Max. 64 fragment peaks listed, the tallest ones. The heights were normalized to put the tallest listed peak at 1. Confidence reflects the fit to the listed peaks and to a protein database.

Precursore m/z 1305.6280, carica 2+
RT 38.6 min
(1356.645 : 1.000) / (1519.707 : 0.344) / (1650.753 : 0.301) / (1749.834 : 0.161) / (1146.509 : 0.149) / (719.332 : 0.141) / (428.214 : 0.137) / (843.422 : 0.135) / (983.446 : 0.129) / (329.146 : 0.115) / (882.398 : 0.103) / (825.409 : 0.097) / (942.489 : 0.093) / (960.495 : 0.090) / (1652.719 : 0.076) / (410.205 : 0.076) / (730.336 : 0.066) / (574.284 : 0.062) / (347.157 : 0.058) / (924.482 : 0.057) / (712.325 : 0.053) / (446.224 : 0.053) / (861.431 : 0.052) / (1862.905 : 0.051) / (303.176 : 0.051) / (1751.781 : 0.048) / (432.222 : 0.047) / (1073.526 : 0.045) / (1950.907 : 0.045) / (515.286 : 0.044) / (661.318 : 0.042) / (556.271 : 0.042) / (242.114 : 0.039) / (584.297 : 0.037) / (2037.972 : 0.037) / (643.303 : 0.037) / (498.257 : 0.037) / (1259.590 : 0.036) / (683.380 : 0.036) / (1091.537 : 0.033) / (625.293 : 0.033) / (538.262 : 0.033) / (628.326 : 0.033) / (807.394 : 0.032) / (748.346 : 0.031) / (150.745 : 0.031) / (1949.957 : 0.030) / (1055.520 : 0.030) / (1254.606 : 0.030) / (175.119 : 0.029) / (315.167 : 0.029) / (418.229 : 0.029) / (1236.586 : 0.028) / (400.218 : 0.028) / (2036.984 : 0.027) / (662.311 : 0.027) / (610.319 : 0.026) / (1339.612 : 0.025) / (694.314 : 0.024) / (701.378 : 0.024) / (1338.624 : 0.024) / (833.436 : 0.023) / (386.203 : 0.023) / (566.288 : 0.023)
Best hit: STASVQSSLVMYPIYTYGTEEQR (prob. 0.99)
Modified residues: none | Monoisotopic mass: 2609.2319 Da | Mass error: +3.6 ppm | Matched intensity: 81% | Bonds covered: 18 of 22 | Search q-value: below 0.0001 | Precursor neutral mass: 2609.241 Da
Peak annotations:
mz,ion
175.119,y1
242.114,b3-H2O
303.176,y2
315.167,internal SVQ
329.146,b4-H2O
347.157,b4
386.203,internal ASVQ
418.229,a5
428.214,b5-H2O
432.222,y3
446.224,b5
556.271,b6-H2O
574.284,b6
643.303,b7-H2O
661.318,b7
662.311,y5
719.332,y6
730.336,b8-H2O
748.346,b8
833.436,a9
843.422,b9-H2O
861.431,b9
882.398,y7
942.489,b10-H2O
960.495,b10
983.446,y8
1073.526,b11-H2O
1091.537,b11
1146.509,y9
1236.586,b12-H2O
1254.606,b12
1259.590,y10
1338.624,y11-H2O
1339.612,y11-NH3
1356.645,y11
1519.707,y12
1650.753,y13
1749.834,y14
1862.905,y15
1949.957,y16
2036.984,y17
2037.972,y17+i

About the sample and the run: Species listed for the study: Cellulophaga lytica and Pseudosulfitobacter pseudonitzschiae. Sample conditions: material: cells from agar colonies; medium: RMAR agar (1.2% agar). The digestion used trypsin. The peptide ions were fragmented by HCD; the mass spectrometer was Orbitrap Exploris 480.